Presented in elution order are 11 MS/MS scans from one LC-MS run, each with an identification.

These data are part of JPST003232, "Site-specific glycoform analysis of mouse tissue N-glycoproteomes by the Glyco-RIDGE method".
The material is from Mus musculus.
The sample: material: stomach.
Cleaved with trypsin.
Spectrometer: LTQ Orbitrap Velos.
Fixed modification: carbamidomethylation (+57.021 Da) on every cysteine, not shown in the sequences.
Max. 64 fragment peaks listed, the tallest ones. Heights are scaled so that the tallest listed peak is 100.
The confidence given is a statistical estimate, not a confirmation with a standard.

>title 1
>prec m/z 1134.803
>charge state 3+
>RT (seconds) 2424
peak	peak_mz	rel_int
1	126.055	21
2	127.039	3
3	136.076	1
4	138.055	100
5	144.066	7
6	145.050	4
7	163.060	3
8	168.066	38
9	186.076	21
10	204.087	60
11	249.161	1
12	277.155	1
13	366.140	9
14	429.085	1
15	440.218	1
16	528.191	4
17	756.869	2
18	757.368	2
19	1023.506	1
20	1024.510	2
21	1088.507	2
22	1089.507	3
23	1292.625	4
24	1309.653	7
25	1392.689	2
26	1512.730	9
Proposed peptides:
#1 YLYLASNHSNK with an N-glycan of about 2093 Da, composition not settled (fairly high)
Assigned peaks: immonium Y 136.076 | HexNAc fragment oxonium 138.055 | HexNAc fragment oxonium 144.066 | HexNAc-2H2O oxonium 168.066 | HexNAc-H2O oxonium 186.076 | HexNAc oxonium 204.087 | a2 249.161 | b2 277.155 | HexHexNAc oxonium 366.140 | b3 440.218 | Hex2HexNAc oxonium 528.191 | Y1++ 756.869 | y7 757.368 | Y0 1309.653 | Y1 1512.730

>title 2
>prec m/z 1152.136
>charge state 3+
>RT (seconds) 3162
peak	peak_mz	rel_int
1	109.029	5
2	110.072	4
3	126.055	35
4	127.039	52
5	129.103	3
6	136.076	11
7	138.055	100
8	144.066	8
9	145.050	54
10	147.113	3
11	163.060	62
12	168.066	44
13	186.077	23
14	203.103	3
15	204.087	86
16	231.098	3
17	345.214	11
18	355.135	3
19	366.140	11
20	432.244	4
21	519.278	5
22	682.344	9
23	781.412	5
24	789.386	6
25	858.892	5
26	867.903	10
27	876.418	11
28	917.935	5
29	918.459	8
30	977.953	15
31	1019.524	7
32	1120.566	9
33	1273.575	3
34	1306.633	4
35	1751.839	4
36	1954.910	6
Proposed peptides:
#1 TETN[Glycan:HexNAc2Hex8]WTTHVYSSPTK (fairly high)
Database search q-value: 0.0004
Assigned peaks: immonium H 110.072 | y1-H2O 129.103 | immonium Y 136.076 | HexNAc fragment oxonium 138.055 | HexNAc fragment oxonium 144.066 | y1 147.113 | HexNAc-2H2O oxonium 168.066 | HexNAc-H2O oxonium 186.077 | a2 203.103 | HexNAc oxonium 204.087 | b2 231.098 | y3 345.214 | HexHexNAc oxonium 366.140 | y4 432.244 | y5 519.278 | y6 682.344 | y7 781.412 | Y0++ 876.418 | Y1++ 977.953 | y9 1019.524 | y10 1120.566 | y11 1306.633 | Y0 1751.839 | Y1 1954.910

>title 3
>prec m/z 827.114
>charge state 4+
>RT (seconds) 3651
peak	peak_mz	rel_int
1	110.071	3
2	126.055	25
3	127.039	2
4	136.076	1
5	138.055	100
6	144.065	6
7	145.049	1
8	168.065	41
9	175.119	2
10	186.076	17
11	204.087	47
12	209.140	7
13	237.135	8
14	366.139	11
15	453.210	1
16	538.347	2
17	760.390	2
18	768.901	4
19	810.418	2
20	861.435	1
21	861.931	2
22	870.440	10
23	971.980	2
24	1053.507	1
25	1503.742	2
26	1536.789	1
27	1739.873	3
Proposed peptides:
#1 HVTDMNSTIHLLR carrying about 1769 Da of N-glycan of unsettled composition (fairly high)
Assigned peaks: immonium H 110.071 | HexNAc fragment oxonium 138.055 | HexNAc fragment oxonium 144.065 | HexNAc-2H2O oxonium 168.065 | y1 175.119 | HexNAc-H2O oxonium 186.076 | HexNAc oxonium 204.087 | a2 209.140 | b2 237.135 | HexHexNAc oxonium 366.139 | b4 453.210 | y4 538.347 | Y0++ 768.901 | Y1++ 870.440 | Y2++ 971.980 | Y0 1536.789 | Y1 1739.873

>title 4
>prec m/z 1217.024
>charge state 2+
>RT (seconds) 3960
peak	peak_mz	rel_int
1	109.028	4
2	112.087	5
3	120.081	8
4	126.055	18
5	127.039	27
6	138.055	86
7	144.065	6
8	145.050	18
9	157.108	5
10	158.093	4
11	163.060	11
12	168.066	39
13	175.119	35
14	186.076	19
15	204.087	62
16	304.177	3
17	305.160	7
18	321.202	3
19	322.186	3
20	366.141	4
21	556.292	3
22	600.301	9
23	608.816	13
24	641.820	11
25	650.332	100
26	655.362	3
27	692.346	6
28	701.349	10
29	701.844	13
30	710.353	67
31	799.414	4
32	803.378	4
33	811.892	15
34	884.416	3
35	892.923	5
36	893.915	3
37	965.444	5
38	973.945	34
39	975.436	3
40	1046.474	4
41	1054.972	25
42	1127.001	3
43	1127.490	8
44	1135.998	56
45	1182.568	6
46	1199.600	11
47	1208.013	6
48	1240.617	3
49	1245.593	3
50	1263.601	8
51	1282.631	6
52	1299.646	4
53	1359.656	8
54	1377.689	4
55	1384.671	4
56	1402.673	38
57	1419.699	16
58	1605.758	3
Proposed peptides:
#1 RFN[Glycan:HexNAc2Hex5]GSVSFFR (fairly high)
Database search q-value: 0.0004
Assigned peaks: immonium R-NH3 112.087 | immonium F 120.081 | HexNAc fragment oxonium 138.055 | HexNAc fragment oxonium 144.065 | y1-H2O 157.108 | y1-NH3 158.093 | HexNAc-2H2O oxonium 168.066 | y1 175.119 | HexNAc-H2O oxonium 186.076 | HexNAc oxonium 204.087 | b2 304.177 | y2-NH3 305.160 | y2 322.186 | HexHexNAc oxonium 366.141 | y4 556.292 | Y0++ 608.816 | y5 655.362 | Y1++ 710.353 | y7 799.414 | Y2++ 811.892 | Y3++ 892.923 | Y4++ 973.945 | Y5++ 1054.972 | Y1 1419.699

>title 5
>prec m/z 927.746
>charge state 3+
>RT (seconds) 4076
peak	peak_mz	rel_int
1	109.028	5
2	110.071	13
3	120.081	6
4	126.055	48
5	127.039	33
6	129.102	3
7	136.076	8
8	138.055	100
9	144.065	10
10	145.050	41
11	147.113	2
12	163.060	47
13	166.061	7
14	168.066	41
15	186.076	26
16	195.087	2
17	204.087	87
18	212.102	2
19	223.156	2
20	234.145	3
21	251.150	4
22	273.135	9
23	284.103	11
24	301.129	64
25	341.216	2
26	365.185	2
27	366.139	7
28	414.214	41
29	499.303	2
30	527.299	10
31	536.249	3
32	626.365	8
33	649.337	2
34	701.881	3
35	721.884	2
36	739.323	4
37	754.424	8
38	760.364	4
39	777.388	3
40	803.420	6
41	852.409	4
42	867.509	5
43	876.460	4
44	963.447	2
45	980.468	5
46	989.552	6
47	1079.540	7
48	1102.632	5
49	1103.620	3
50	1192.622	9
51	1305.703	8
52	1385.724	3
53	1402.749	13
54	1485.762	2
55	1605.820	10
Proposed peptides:
#1 YHIIVQLGNMSK, glycosylated (about 1378 Da of glycan, composition uncertain) (fairly high)
Assigned peaks: immonium H 110.071 | y1-H2O 129.102 | immonium Y 136.076 | HexNAc fragment oxonium 138.055 | HexNAc fragment oxonium 144.065 | y1 147.113 | HexNAc-2H2O oxonium 168.066 | HexNAc-H2O oxonium 186.076 | HexNAc oxonium 204.087 | internal HI-CO 223.156 | y2 234.145 | internal HI 251.150 | a2 273.135 | b2 301.129 | internal IVQ 341.216 | y3 365.185 | HexHexNAc oxonium 366.139 | b3 414.214 | a4 499.303 | b4 527.299 | y5 536.249 | b5 626.365 | y6 649.337 | Y0++ 701.881 | b6 754.424 | y7-NH3 760.364 | y7 777.388 | Y1++ 803.420 | b7 867.509 | y8 876.460 | y9 989.552 | y10 1102.632 | Y0 1402.749 | Y1 1605.820

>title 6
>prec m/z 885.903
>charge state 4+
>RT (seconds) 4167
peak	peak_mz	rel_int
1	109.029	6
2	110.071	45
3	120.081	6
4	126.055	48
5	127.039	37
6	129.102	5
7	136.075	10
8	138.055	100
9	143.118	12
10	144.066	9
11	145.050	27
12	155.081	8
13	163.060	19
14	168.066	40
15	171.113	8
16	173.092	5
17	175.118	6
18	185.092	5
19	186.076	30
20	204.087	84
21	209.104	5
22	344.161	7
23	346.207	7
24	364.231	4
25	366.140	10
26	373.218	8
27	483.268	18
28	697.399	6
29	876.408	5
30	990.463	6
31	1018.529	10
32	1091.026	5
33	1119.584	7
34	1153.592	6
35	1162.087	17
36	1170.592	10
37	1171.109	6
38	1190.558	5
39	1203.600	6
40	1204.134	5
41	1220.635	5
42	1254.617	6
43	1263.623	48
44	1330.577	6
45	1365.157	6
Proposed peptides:
#1 ADGSFRLEN[Glycan:HexNAc2Hex5]ITTGTYTIHAQK picked at isotope +1 (fairly high)
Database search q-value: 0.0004
Assigned peaks: immonium H 110.071 | immonium F 120.081 | y1-H2O 129.102 | immonium Y 136.075 | HexNAc fragment oxonium 138.055 | HexNAc fragment oxonium 144.066 | HexNAc-2H2O oxonium 168.066 | HexNAc-H2O oxonium 186.076 | HexNAc oxonium 204.087 | internal HA 209.104 | y3 346.207 | HexHexNAc oxonium 366.140 | y4 483.268 | y6 697.399 | b8 876.408 | b9 990.463 | y9 1018.529 | y10 1119.584 | Y0++ 1162.087 | y11-NH3 1203.600 | y11 1220.635 | Y1++ 1263.623 | Y2++ 1365.157

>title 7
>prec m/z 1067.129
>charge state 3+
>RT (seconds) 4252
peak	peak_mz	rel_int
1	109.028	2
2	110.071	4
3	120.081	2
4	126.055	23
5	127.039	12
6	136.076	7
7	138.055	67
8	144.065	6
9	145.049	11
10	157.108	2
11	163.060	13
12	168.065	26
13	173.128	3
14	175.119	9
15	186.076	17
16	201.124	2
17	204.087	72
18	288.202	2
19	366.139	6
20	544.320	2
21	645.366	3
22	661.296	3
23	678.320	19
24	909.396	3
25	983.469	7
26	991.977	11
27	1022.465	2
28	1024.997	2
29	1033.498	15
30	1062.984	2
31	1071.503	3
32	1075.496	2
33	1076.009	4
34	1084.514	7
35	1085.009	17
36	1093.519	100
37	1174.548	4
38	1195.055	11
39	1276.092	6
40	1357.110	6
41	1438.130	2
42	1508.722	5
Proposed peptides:
#1 RGTFTDCALAN[Glycan:HexNAc2Hex4Fuc1]M[Oxidation]TQQIR (fairly high)
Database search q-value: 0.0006
Assigned peaks: immonium F 120.081 | HexNAc fragment oxonium 138.055 | HexNAc fragment oxonium 144.065 | y1-H2O 157.108 | HexNAc-2H2O oxonium 168.065 | y1 175.119 | HexNAc-H2O oxonium 186.076 | HexNAc oxonium 204.087 | y2 288.202 | HexHexNAc oxonium 366.139 | y4 544.320 | y5 645.366 | b6-NH3 661.296 | b6 678.320 | b8 909.396 | b9 1022.465 | b10-H2O 1075.496 | b10 1093.519 | Y1+Fuc++ 1174.548 | Y2+Fuc++ 1276.092

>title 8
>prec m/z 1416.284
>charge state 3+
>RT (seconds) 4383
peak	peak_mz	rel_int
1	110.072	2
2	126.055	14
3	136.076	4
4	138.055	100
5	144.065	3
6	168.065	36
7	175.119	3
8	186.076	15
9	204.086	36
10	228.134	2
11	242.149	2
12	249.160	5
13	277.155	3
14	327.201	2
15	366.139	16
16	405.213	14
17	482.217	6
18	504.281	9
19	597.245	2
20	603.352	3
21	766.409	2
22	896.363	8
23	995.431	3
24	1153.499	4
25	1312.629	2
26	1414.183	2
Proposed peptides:
#1 YIQVVYLHNNN[Glycan:HexNAc4Hex5]ISAVGQNDFCR (fairly high)
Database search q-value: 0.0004
Assigned peaks: immonium H 110.072 | immonium Y 136.076 | HexNAc fragment oxonium 138.055 | HexNAc fragment oxonium 144.065 | HexNAc-2H2O oxonium 168.065 | y1 175.119 | HexNAc-H2O oxonium 186.076 | HexNAc oxonium 204.086 | internal QV 228.134 | internal IQ 242.149 | a2 249.160 | b2 277.155 | internal QVV 327.201 | HexHexNAc oxonium 366.139 | b3 405.213 | y3 482.217 | b4 504.281 | y4 597.245 | b5 603.352 | b6 766.409 | y7 896.363 | y8 995.431 | y10 1153.499 | Y0++ 1312.629 | Y1++ 1414.183

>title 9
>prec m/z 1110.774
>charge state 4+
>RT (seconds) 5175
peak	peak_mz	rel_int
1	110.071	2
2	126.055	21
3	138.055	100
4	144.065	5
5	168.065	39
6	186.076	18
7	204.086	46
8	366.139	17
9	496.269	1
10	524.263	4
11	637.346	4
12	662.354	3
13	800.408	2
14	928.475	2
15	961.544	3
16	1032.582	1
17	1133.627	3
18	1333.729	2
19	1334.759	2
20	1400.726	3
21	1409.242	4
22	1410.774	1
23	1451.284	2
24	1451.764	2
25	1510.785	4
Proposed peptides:
#1 ICLHLYQLN[Glycan:HexNAc4Hex5]ETVTVTASLVSQSGRK (fairly high)
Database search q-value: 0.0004
Assigned peaks: immonium H 110.071 | HexNAc fragment oxonium 138.055 | HexNAc fragment oxonium 144.065 | HexNAc-2H2O oxonium 168.065 | HexNAc-H2O oxonium 186.076 | HexNAc oxonium 204.086 | HexHexNAc oxonium 366.139 | a4 496.269 | b4 524.263 | b5 637.346 | y6 662.354 | b6 800.408 | b7 928.475 | y9 961.544 | y10 1032.582 | y11 1133.627 | y13 1333.729 | Y0++ 1409.242 | Y1++ 1510.785

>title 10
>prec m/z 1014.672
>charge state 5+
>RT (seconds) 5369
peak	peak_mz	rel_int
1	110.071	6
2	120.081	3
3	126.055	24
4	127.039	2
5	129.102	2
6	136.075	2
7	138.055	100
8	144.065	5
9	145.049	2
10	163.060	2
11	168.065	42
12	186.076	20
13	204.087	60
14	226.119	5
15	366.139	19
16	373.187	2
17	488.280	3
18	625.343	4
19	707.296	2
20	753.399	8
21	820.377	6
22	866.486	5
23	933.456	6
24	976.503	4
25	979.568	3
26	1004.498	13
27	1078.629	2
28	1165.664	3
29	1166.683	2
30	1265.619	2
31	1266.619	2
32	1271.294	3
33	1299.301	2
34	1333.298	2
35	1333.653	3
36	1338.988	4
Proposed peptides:
#1 ERCGGFLIAPQFVMTAAHCN[Glycan:HexNAc3Hex4]GSEISVILGAHNINK (fairly high)
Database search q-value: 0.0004
Assigned peaks: immonium H 110.071 | immonium F 120.081 | y1-H2O 129.102 | HexNAc fragment oxonium 138.055 | HexNAc fragment oxonium 144.065 | HexNAc-2H2O oxonium 168.065 | HexNAc-H2O oxonium 186.076 | HexNAc oxonium 204.087 | internal PQ 226.119 | HexHexNAc oxonium 366.139 | internal PQF 373.187 | y4 488.280 | y5 625.343 | b6 707.296 | y7 753.399 | b7 820.377 | y8 866.486 | b8 933.456 | a9 976.503 | y9 979.568 | b9 1004.498 | y10 1078.629 | y11 1165.664 | Y0+++ 1271.294 | Y1+++ 1338.988

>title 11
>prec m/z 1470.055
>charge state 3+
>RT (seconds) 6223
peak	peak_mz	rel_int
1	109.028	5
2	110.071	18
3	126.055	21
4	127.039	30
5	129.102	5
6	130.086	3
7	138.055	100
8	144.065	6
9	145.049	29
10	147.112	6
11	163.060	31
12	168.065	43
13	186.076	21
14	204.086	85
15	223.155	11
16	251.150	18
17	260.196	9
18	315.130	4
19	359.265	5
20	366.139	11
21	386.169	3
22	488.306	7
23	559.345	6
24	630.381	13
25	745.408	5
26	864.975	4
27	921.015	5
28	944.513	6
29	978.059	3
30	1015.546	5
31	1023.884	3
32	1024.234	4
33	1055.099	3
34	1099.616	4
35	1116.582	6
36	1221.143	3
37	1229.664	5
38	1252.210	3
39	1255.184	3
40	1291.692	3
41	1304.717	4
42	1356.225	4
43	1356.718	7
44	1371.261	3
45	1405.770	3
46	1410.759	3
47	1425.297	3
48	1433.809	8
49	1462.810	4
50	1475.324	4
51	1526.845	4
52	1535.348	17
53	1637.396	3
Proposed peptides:
#1 HLN[Glycan:HexNAc2Hex7]SSLPRPQPAILLLTAAQDAAEVLK picked at isotope +1 (fairly high)
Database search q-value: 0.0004
Assigned peaks: immonium H 110.071 | y1-H2O 129.102 | y1-NH3 130.086 | HexNAc fragment oxonium 138.055 | HexNAc fragment oxonium 144.065 | y1 147.112 | HexNAc-2H2O oxonium 168.065 | HexNAc-H2O oxonium 186.076 | HexNAc oxonium 204.086 | a2 223.155 | b2 251.150 | y2 260.196 | internal AQD 315.130 | y3 359.265 | HexHexNAc oxonium 366.139 | internal AAQD 386.169 | y4 488.306 | y5 559.345 | y6 630.381 | y7 745.408 | y9 944.513 | y10 1015.546 | y11 1116.582 | y12 1229.664 | Y0++ 1433.809 | Y1++ 1535.348